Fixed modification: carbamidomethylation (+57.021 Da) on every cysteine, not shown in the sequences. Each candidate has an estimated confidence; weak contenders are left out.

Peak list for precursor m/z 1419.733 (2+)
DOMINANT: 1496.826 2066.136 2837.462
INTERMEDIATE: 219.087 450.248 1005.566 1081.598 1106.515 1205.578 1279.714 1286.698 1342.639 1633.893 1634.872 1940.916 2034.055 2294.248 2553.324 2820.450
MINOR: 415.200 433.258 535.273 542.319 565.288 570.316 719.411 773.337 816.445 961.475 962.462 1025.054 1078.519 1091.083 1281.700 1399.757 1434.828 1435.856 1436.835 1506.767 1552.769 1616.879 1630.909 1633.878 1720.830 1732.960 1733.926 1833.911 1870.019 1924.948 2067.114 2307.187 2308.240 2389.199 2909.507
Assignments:
* 450.25 = y(4)
* 1286.70 = y(12)
* 1399.76 = y(13)
* 1496.83 = y(14)
* 1633.88 = y(15)
* 1732.96 = y(16)
* 1870.02 = y(17)
* 2066.14 = y(19)
* 1091.08 = y(20)^2+
* 2294.25 = y(21)
* 2553.32 = y(24)
* 773.34 = b(8)
* 1106.52 = b(11)
* 1205.58 = b(12)
* 1342.64 = b(13)
* 1552.77 = b(15)
* 2389.20 = b(23)
* 1616.88 = y(15)-17
* 1025.05 = y(19)-17^2+
* 1078.52 = a(11)
* 433.26 = PVHV internal
* 570.32 = PVHVH internal
Top hit: AVDSGDLDPVHVHPLPAQQAILDAFGR
ID confidence: high
Chemical formula: C126H196N36O39
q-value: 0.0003
Source protein: Sporulation-control protein spo0M (spo0M, A0ABY3ZEF1)
Precursor neutral mass: 2837.451 Da

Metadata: organism=Streptomyces rimosus subsp. rimosus. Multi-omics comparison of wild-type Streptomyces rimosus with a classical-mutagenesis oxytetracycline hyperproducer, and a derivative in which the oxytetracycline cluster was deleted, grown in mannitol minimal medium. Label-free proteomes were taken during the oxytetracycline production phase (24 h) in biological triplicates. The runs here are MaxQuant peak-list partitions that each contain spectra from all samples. The sample: material: cells. Proteins were proteolysed with trypsin. The experiment used Q Exactive HF as its mass spectrometer. Note that fragments of known charge are reported as if singly charged.